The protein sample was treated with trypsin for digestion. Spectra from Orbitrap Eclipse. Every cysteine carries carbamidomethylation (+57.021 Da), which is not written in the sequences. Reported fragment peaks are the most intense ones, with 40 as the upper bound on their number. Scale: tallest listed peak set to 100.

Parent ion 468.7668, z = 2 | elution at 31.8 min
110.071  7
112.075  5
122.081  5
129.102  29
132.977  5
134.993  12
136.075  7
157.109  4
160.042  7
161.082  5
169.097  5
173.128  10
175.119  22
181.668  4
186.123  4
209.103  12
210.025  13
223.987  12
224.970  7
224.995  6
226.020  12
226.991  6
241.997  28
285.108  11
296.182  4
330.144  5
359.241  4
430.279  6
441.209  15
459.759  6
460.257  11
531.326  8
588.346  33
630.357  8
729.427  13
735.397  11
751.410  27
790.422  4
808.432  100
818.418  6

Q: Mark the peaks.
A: 175.12 y1, 359.24 y3, 430.28 y4, 531.33 y5, 588.35 y6, 751.41 y7, 808.43 y8, 186.12 b2, 157.11 y1-H2O, 790.42 y8-H2O, 169.10 b2-NH3, 459.76 precursor-H2O²⁺, 460.26 precursor-NH3²⁺, 136.08 imm. Y

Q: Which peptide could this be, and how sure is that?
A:
- KGYGTAALR | confident

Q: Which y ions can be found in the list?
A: y1, y3, y4, y5, y6, y7 and y8.